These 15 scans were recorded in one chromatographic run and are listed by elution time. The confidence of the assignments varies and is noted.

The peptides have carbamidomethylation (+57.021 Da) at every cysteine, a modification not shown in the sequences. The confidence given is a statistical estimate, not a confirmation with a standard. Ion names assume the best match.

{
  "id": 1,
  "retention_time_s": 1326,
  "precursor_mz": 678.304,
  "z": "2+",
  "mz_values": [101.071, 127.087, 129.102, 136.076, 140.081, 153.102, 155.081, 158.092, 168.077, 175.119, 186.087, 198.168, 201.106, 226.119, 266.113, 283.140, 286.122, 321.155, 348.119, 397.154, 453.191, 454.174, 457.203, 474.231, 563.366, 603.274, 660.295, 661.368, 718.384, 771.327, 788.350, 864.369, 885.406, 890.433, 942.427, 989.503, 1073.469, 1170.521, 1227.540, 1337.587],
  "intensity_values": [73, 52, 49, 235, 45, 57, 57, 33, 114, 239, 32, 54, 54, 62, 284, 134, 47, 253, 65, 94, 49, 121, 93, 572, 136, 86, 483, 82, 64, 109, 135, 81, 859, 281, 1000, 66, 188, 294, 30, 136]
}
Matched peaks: 175.12 y1 +R; 474.23 y4 +P[Oxidation]GE; 603.27 y5 +E; 660.30 y6 +G; 788.35 y7 +Q; 885.41 y8 +P; 942.43 y9 +G; 1073.47 y10 +M; 1170.52 y11 +P; 1227.54 y12 +G; 186.09 b2 +QG; 283.14 b3 +P; 457.20 y4-NH3; 771.33 y7-NH3; 168.08 b2-H2O; 266.11 b3-NH3; 397.15 b4-NH3; 453.19 b5-H2O; 454.17 b5-NH3; 864.37 b9-H2O; 101.07 a1; 158.09 a2; 127.09 internal GP-CO; 155.08 internal GP; 226.12 internal PQ; 286.12 internal GPM
Shortlist: {"QGPMGPQGEP[Oxidation]GER": "99%"}
Cleavages seen: 10 of 12 | Organism: Schistosoma mansoni

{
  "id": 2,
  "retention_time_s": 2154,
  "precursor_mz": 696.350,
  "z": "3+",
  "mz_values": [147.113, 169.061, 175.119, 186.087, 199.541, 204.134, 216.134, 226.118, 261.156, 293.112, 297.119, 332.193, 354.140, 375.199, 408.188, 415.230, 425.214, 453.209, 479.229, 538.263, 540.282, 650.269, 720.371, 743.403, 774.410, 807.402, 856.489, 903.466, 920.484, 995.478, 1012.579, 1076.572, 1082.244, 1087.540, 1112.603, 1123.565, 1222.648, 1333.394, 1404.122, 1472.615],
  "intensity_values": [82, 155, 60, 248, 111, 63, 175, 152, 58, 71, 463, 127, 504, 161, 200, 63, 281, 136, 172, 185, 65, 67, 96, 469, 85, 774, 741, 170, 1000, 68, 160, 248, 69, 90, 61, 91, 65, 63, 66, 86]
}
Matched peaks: 147.11 y1 +K; 261.16 y2 +N; 375.20 y3 +N; 538.26 y4 +Y; 995.48 y8; 1123.57 y9 +K; 1222.65 y10 +V; 216.13 b2 +SK
Shortlist: {"SKYEEEVVKNTEIYNNK": "90%"}
Cleavages seen: 8 of 16 | Organism: Schistosoma mansoni

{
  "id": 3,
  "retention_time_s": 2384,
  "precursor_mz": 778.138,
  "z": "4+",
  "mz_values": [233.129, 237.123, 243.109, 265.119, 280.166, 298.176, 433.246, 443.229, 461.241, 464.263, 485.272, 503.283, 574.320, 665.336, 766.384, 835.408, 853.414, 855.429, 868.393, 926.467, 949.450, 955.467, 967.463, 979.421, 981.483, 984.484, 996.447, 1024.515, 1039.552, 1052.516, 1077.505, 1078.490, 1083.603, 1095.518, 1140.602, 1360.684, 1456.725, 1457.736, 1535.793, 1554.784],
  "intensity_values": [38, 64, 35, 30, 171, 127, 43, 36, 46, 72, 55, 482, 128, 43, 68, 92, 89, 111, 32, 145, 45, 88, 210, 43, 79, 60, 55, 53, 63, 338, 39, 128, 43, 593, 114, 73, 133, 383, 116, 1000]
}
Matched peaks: 503.28 y5; 574.32 y6 +A; 855.43 y9 +SGH; 926.47 y10 +A; 1039.55 y11 +I; 1140.60 y12 +T; 1360.68 y14 +GY; 1457.74 y15 +P; 1554.78 y16 +P; 464.26 b5; 665.34 b7 +SN; 766.38 b8 +T; 853.41 b9 +S; 967.46 b10 +N; 1095.52 b11 +Q; 485.27 y5-H2O; 835.41 b9-H2O; 949.45 b10-H2O; 1077.51 b11-H2O; 1078.49 b11-NH3; 237.12 internal TY-CO; 243.11 internal NQ; 265.12 internal TY; 280.17 internal PVT-H2O; 298.18 internal PVT; 461.24 internal PVTY
Shortlist: {"VGGIHSNTSNQPVTYPPGYTIASGHAPGTTK": "99%"}
Cleavages seen: 15 of 30

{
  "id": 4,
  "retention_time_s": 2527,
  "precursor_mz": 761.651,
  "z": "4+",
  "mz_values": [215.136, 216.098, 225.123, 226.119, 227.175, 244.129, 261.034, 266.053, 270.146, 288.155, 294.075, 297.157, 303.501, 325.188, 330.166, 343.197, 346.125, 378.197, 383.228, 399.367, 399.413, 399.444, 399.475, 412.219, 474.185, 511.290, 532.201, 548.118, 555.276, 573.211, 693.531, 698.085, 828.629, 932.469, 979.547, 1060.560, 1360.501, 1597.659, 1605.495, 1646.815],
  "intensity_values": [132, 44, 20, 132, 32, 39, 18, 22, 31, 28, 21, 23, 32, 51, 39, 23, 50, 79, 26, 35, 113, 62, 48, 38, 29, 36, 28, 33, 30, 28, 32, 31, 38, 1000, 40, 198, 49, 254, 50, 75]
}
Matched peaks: 378.20 y4; 932.47 y9; 1060.56 y10 +K; 1646.82 y15; 215.14 b2 +TL; 343.20 b3 +Q; 325.19 b3-H2O; 412.22 b4-H2O; 511.29 b5-H2O; 216.10 internal QS; 226.12 internal PQ; 244.13 internal DK; 270.15 internal SVT-H2O; 288.16 internal SVT; 330.17 internal TID; 346.13 internal SEE; 474.19 internal SEEQ; 555.28 internal PLNTE
Shortlist: {"TLQSVTIDKSPQVSEEQIKPLNTESGSK": "60%", "other": "40%"}

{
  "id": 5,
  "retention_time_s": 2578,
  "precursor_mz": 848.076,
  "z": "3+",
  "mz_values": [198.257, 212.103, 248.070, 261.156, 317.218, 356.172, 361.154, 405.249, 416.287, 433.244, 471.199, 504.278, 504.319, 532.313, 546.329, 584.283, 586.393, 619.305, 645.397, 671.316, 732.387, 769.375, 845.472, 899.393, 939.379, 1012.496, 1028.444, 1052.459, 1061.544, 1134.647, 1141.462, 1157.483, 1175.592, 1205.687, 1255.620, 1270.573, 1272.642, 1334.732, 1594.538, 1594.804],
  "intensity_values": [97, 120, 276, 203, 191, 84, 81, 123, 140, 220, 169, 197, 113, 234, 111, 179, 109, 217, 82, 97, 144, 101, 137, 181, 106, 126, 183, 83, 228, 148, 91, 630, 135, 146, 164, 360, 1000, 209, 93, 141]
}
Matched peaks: 261.16 y2 +NK; 504.28 y4 +KD; 619.31 y5 +D; 732.39 y6 +I; 845.47 y7 +L; 1061.54 y9 +SE; 1175.59 y10 +N; 1272.64 y11 +P; 356.17 b3 +AFH; 471.20 b4 +D; 584.28 b5 +L; 671.32 b6 +S; 899.39 b8 +NN; 1028.44 b9 +E; 1157.48 b10 +E; 1270.57 b11 +L; 1255.62 y11-NH3; 212.10 internal PN
Shortlist: {"AFHDLSNNEELPNSELIDKDNK": "99%"}
Cleavages seen: 15 of 21

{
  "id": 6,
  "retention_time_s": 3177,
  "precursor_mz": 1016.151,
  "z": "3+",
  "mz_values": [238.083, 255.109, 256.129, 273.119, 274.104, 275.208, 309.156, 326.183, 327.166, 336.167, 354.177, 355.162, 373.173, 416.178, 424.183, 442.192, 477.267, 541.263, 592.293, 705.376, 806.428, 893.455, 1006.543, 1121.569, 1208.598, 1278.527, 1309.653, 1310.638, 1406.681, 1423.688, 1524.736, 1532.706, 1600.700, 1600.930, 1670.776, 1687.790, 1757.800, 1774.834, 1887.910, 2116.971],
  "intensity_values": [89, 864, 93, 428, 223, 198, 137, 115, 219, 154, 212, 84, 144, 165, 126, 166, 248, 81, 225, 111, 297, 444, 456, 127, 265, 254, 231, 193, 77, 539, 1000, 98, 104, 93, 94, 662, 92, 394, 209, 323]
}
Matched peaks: 275.21 y2 +KK; 477.27 y4 +SD; 592.29 y5 +D; 705.38 y6 +L; 806.43 y7 +T; 893.46 y8 +S; 1006.54 y9 +L; 1121.57 y10 +D; 1208.60 y11 +S; 1309.65 y12 +T; 1423.69 y13 +N; 1524.74 y14 +T; 1687.79 y15 +Y; 1774.83 y16 +S; 1887.91 y17 +L; 2116.97 y19 +ND; 273.12 b3 +ANS; 1670.78 y15-NH3; 1757.80 y16-NH3; 255.11 b3-H2O; 354.18 b4-H2O; 355.16 b4-NH3; 442.19 b5-NH3; 274.10 internal SAD; 373.17 internal VSAD; 416.18 internal SVND
Shortlist: {"ANSVSADVSVNDLSYTNTSDLSTLDSDKK": "99%"}
Cleavages seen: 17 of 28 | Organism: Schistosoma mansoni

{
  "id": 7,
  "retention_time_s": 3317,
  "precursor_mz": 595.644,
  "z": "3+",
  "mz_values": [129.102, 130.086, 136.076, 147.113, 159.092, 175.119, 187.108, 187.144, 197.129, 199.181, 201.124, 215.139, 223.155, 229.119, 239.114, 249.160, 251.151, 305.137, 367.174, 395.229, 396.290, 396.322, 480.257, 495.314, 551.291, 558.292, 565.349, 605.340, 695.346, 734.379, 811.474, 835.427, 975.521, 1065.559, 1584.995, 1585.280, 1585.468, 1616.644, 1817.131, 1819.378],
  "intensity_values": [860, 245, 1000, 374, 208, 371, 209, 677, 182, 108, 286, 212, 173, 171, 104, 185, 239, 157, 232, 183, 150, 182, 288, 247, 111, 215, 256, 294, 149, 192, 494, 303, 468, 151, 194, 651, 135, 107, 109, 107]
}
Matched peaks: 175.12 y1 +R; 605.34 y5; 734.38 y6 +E; 835.43 y7 +T; 251.15 b2 +HL; 223.16 a2
Shortlist: {"HLGVNVGCLTESPVFR": "90%"}
Cleavages seen: 5 of 15

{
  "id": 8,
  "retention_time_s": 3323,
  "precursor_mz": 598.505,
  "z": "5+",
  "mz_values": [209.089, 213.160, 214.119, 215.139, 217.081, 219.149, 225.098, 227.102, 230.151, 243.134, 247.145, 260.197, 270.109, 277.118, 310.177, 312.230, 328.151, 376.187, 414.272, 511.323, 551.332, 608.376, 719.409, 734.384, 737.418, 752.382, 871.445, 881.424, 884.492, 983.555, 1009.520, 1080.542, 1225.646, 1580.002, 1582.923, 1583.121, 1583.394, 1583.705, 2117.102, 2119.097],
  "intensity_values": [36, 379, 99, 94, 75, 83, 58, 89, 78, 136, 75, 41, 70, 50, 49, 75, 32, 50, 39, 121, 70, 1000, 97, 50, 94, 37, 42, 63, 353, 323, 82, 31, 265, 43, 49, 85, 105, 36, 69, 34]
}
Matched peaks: 260.20 y2 +IK; 752.38 y6; 881.42 y7 +E; 1009.52 y8 +K; 2117.10 y18; 217.08 b2 +DT; 270.11 b3-H2O
Shortlist: {"DTAEPETKPPTLDDVEKLKEYEEAIK": "60%", "other": "40%"}

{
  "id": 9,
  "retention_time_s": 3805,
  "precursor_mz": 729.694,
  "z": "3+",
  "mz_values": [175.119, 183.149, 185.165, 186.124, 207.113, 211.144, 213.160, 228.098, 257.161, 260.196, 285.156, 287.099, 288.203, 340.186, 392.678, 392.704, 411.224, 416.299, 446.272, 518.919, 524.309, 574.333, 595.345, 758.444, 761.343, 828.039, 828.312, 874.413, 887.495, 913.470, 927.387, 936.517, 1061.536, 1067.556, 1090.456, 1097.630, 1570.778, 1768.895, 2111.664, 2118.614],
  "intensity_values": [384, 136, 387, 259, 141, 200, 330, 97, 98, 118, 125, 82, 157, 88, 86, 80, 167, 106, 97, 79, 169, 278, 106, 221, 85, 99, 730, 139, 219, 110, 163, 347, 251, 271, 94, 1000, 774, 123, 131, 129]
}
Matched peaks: 175.12 y1 +R; 446.27 y4 +TIG; 574.33 y5 +Q; 758.44 y7 +AL; 887.50 y8 +E; 1097.63 y10 +PL; 828.31 b7; 927.39 b8 +V; 1090.46 b9 +Y; 340.19 internal PLE; 411.22 internal PLEA; 524.31 internal PLEAL
Shortlist: {"CHACAEVVYPLEALQTIGR": "90%"}
Cleavages seen: 8 of 18

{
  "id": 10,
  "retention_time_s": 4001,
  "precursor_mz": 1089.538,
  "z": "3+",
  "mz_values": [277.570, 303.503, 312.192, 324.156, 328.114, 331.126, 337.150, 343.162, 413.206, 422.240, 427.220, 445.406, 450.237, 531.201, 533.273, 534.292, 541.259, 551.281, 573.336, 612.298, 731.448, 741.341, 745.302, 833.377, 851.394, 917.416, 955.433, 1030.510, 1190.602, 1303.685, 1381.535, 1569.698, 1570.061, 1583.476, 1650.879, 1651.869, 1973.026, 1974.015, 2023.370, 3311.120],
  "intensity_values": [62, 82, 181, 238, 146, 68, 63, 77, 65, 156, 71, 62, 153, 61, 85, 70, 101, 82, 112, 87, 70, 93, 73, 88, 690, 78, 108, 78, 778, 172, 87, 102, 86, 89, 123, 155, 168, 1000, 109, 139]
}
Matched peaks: 731.45 y7; 1190.60 y11; 1303.69 y12 +L; 1650.88 y15 +PIH; 1974.02 y18 +PPE; 337.15 b3 +[Gln->pyro-Glu]-QQP; 450.24 b4 +I; 551.28 b5 +T; 851.39 b8 +DNA; 533.27 b5-H2O; 833.38 b8-H2O; 1030.51 b19-NH3++; 422.24 a4; 312.19 internal PIT; 324.16 internal PPE; 331.13 internal TDN; 427.22 internal PITD; 534.29 internal PPEPI; 541.26 internal PITDN; 612.30 internal PITDNA; 1651.87 y15 isotope
Shortlist: {"[Gln->pyro-Glu]-QQPITDNAEVDVPPEPIHLSQEDIVSSAVR": "90%"}
Cleavages seen: 9 of 29 | Organism: Schistosoma mansoni

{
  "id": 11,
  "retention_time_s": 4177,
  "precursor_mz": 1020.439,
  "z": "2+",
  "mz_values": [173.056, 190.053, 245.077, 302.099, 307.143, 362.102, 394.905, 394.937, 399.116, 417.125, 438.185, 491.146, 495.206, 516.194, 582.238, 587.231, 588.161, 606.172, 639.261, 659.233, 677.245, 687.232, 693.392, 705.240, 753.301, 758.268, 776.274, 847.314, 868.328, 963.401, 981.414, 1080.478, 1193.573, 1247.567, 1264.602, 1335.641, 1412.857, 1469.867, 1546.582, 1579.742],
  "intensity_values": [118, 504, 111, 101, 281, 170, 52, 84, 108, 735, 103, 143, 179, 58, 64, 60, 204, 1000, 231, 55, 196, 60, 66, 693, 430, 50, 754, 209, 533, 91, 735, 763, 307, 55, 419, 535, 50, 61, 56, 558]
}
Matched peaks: 307.14 y2 +CK; 438.19 y3 +M; 495.21 y4 +G; 582.24 y5 +S; 639.26 y6 +G; 753.30 y7 +N; 868.33 y8 +D; 981.41 y9 +I; 1080.48 y10 +V; 1193.57 y11 +L; 1264.60 y12 +A; 1335.64 y13 +A; 190.05 b1 +[Acetyl]-M[Oxidation]; 362.10 b3 +GD; 491.15 b4 +E; 606.17 b5 +D; 705.24 b6 +V; 776.27 b7 +A; 847.31 b8 +A; 963.40 y9-H2O; 1247.57 y12-NH3; 588.16 b5-H2O; 687.23 b6-H2O; 758.27 b7-H2O; 677.25 a6; 173.06 internal GD; 245.08 internal DE; 302.10 internal GDE; 417.13 internal GDED
Shortlist: {"[Acetyl]-M[Oxidation]GDEDVAALVIDNGSGMCK": "99%"}
Cleavages seen: 16 of 18 | Organism: Schistosoma mansoni

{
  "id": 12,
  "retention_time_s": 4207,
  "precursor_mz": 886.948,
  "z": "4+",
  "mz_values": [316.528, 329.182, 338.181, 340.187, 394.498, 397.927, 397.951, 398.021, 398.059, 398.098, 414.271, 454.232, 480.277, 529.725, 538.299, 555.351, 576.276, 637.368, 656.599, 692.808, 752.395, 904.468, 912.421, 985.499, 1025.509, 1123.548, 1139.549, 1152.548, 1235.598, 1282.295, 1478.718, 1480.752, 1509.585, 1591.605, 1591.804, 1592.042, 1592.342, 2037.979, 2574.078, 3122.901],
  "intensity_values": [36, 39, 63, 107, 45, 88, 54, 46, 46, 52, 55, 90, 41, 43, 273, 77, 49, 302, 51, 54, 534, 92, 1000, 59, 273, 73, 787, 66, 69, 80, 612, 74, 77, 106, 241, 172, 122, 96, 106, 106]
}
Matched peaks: 338.18 y2 +YR; 538.30 y4 +SL; 637.37 y5 +V; 752.40 y6 +D; 912.42 y7 +C; 1025.51 y8 +L; 1139.55 y9 +N; 329.18 b3 +AKE; 555.35 b5 +LI; 904.47 b16++; 340.19 internal PEI; 454.23 internal PEIN
Shortlist: {"AKELITGISRPSYM[Oxidation]IMCVPEINLCDVSLYR": "50%", "AKELITGISRPSYMIM[Oxidation]CVPEINLCDVSLYR": "35%"}

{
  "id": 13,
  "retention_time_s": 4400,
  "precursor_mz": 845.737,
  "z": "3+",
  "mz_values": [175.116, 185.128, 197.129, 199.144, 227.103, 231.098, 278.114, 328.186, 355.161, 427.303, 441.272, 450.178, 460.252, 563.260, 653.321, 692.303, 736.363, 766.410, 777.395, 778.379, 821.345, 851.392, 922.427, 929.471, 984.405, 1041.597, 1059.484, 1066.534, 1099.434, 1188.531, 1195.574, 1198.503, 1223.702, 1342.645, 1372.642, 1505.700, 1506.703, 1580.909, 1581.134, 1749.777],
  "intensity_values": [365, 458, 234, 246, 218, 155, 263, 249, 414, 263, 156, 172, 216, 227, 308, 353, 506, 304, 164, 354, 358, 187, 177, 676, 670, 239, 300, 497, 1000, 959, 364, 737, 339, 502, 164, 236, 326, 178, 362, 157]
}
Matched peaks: 175.12 y1 +R; 653.32 y5; 766.41 y6 +L; 929.47 y7 +Y; 1066.53 y8 +H; 1195.57 y9 +E; 1342.65 y10 +F; 1505.70 y11 +Y; 185.13 b2 +AL; 1506.70 y11 isotope
Shortlist: {"ALITEMQDQYFEHYLSEVYR": "90%"}
Cleavages seen: 9 of 19

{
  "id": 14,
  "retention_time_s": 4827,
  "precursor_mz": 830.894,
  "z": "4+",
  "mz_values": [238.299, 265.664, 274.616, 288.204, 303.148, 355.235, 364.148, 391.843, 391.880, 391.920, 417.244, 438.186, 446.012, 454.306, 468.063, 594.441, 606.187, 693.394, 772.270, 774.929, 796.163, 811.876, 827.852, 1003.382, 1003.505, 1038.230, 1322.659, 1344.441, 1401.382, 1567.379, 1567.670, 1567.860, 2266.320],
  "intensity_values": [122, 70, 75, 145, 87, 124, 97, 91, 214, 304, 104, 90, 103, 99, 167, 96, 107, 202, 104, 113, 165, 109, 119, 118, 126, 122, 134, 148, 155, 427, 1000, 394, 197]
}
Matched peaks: 288.20 y2 +IR; 417.24 y3 +E; 693.39 y5 +LY; 1322.66 y10; 355.24 b4; 454.31 b5 +V
Shortlist: {"VLAAVCGESGDTSQFSEFIQQNMQLYEIR": "60%", "other": "40%"}

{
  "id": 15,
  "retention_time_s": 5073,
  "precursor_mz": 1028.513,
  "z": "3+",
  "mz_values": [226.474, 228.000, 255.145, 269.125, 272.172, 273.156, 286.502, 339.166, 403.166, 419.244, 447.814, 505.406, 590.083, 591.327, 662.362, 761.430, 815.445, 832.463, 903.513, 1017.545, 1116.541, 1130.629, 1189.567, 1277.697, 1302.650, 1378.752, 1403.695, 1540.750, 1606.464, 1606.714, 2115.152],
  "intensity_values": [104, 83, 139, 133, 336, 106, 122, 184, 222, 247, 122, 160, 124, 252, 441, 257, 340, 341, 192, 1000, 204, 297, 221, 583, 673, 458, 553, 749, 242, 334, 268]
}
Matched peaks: 272.17 y2 +PR; 591.33 y5 +YGV; 662.36 y6 +A; 761.43 y7 +V; 832.46 y8 +A; 903.51 y9 +A; 1017.55 y10 +N; 1130.63 y11 +L; 1277.70 y12 +F; 1378.75 y13 +T; 255.15 y2-NH3; 815.45 y8-NH3; 269.13 b3-H2O
Shortlist: {"ANTMTAPFKQMENIQTFLNAAVAYGVPR": "90%"}
Cleavages seen: 10 of 27 | Organism: Schistosoma mansoni

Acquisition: The sample analysed here came from Schistosoma mansoni. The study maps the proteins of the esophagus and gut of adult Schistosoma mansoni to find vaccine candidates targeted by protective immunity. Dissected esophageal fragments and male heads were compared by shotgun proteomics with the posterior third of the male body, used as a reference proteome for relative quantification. The sample: material: esophageal fragment; time: adult, 45 days after mouse infection. Protein cleavage by trypsin.